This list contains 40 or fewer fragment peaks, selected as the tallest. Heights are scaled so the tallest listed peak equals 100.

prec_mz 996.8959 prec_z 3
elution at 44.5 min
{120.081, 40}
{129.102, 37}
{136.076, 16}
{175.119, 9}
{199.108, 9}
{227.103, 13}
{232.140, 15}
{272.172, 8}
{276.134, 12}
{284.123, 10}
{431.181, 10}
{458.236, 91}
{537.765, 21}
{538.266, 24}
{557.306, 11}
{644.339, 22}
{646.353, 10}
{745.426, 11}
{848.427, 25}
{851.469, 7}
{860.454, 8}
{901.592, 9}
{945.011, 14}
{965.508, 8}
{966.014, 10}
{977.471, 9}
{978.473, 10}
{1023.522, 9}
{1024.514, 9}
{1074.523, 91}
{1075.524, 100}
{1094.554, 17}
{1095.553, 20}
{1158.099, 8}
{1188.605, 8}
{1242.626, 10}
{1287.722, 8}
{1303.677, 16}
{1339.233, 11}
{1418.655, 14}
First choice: ALKAFTELLLPFKDNPGMTPLLQFKR
Estimated confidence: 60%
Competing matches: other (40%)
Precursor neutral mass: 2987.666 Da
Explained peaks: imm(F) at 120.081; y(1) at 175.119; b(15)(2+) at 851.469; y(16)(2+) at 945.011; y(11) at 1287.722
Apparently also in the isolation window: FAGKIEVDYAFQSLDDLPEGFSVPEGR, charge 3, m/z 996.15; its peaks: y(2) at 232.140; b(3) at 276.134; y(4) at 458.236; y(5) at 557.306; y(6) at 644.339; b(6) at 646.353; b(7) at 745.426; y(8) at 848.427; b(8) at 860.454; y(9) at 977.471; y(10) at 1074.523; b(10) at 1094.554

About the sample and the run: In terms of species, the sample is from Akkermansia muciniphila ATCC BAA-835. The sample: strain: MucT (ATCC BAA-835); material: cells; medium: basal medium; treatment: vehicle control; time: 21 h. Proteins were cut into peptides with trypsin. MS instrument: Orbitrap Exploris 480 | fragmentation: HCD.